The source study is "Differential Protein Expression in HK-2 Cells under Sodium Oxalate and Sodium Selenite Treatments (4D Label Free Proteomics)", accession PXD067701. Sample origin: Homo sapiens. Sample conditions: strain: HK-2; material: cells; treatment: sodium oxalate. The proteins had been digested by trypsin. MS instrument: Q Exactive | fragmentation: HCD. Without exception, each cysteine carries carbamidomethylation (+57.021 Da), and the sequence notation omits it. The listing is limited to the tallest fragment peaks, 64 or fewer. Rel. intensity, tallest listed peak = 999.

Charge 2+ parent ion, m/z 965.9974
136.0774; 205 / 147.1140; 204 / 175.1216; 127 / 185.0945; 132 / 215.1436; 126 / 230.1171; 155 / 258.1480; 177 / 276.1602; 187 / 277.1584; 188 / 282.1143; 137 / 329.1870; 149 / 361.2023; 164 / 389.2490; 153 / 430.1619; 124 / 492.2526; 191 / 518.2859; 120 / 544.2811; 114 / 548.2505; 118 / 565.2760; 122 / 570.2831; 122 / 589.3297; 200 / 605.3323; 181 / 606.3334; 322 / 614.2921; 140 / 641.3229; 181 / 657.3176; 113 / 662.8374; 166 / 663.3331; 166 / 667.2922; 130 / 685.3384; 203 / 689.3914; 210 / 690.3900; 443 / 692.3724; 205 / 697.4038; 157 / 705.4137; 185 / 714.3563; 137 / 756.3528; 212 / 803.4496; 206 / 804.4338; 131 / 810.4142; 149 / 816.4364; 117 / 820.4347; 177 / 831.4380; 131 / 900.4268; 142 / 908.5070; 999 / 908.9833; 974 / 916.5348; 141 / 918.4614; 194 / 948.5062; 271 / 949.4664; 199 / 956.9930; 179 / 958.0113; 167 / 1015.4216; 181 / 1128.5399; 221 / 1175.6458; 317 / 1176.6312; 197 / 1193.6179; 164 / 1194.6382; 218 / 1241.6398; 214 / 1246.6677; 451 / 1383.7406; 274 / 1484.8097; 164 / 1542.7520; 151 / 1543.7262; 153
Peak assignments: 147.11 (y(1)) | 276.16 (y(2)) | 389.25 (y(3)) | 518.29 (y(4)) | 589.33 (y(5)) | 803.45 (y(7)) | 916.53 (y(8)) | 1175.65 (y(10)) | 1246.67 (y(11)) | 1383.74 (y(12)) | 692.37 (y(12)++) | 1484.81 (y(13)) | 816.44 (y(14)++) | 1015.42 (b(9)) | 1128.54 (b(10)) | 1542.75 (b(14)) | 258.15 (y(2)-H2O) | 282.11 (b(3)-H2O) | 667.29 (b(6)-H2O) | 662.84 (b(12)-H2O++) | 185.09 (a(2)) | 956.99 (parent-H2O++) | 663.33 (b(12)-H2O++ iso1)
Ranking:
  DPSFTHAMQLLTAEIEK	0.99
Precursor error: +15.3 ppm | Matched intensity: 33% | Bonds covered: 12 of 16 | Protein: KH domain-containing, RNA-binding, signal transduction-associated protein 1 (KHDRBS1, Q07666) | Residues: 115-131 | Neutral mass: 1929.980 Da